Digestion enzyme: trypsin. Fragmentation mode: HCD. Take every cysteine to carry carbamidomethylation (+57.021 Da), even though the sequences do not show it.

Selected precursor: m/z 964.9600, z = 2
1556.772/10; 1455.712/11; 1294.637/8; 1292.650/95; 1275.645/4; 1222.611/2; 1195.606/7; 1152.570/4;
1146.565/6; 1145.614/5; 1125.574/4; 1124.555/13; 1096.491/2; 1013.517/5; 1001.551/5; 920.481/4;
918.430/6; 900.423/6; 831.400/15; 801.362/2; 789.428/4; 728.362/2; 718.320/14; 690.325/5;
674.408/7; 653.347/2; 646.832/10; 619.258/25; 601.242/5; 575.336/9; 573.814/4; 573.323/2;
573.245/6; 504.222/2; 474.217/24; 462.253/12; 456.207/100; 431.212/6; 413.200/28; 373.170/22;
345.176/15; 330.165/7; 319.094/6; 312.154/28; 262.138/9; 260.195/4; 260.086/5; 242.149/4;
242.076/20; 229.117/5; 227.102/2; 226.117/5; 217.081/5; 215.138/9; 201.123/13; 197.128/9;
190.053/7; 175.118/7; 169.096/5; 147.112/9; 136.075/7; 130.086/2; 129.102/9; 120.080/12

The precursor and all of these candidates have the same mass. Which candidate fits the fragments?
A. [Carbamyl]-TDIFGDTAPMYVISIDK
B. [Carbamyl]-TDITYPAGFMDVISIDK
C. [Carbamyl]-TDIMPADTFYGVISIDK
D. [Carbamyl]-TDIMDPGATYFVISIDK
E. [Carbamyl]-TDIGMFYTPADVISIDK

Best fit: B

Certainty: strong, 90%
Peak identities:
y1 +K	147.112
y2 +D	262.138
y4 +SI	462.253
y5 +I	575.336
y6 +V	674.408
y7 +D	789.428
y8 +M	920.481
y10 +GF	1124.555
y11 +A	1195.606
y12 +P	1292.650
y12^2+	646.832
y13 +Y	1455.712
y13^2+	728.362
y14 +T	1556.772
b2 +[Carbamyl]-TD	260.086
b3 +I	373.170
b4 +T	474.217
y1-H2O	129.102
y1-NH3	130.086
y12-NH3	1275.645
b2-H2O	242.076
b4-H2O	456.207
b5-H2O	619.258
a3	345.176
PA internal	169.096
IT-H2O internal	197.128
IS internal	201.123
IT internal	215.138
PAG internal	226.117
DI internal	229.117
DIT-H2O internal	312.154
DIT internal	330.165
PAGFM internal	504.222
imm(F)	120.080
imm(Y)	136.075